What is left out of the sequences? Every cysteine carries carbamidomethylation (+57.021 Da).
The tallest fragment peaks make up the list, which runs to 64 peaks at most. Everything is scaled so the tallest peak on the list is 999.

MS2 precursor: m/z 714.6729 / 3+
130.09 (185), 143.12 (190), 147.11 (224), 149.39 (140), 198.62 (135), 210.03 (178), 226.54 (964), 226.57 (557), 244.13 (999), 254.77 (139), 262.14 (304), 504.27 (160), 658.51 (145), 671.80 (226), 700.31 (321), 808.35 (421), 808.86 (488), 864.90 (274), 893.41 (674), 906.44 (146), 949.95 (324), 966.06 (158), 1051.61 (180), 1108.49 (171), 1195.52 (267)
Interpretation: SGVLGLTDGFSSDMRDIEDK
Reliability: near certain
Chemical formula: C89H144N24O35S
Theoretical neutral mass: 2140.9947 Da
Error: +1.0 ppm
Explained intensity: 65%
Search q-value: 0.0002
Organism: Fervidobacterium gondwanense
Residues the ladder does not order: S1-V3, T7-D8, S12-D13, M14-D16, I17-E18
Labelled peaks: y1 = 147.11, y2 = 262.14, y4 = 504.27, y7 = 906.44, y9 = 1108.49, y10 = 1195.52, y11^2 = 671.80, y12^2 = 700.31, y14^2 = 808.35, y15^2 = 864.90, y16^2 = 893.41, y17^2 = 949.95, b3 = 244.13, y1-NH3 = 130.09, y14^2+i = 808.86

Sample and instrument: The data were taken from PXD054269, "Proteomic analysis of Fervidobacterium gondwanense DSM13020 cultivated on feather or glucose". Organism(s): Fervidobacterium gondwanense DSM 13020. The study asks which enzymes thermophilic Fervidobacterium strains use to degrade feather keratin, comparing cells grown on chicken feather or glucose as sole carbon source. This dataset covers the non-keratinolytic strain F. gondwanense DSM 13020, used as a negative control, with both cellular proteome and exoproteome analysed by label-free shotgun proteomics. The peptides result from digestion with trypsin. Spectra were acquired on Orbitrap Exploris 480.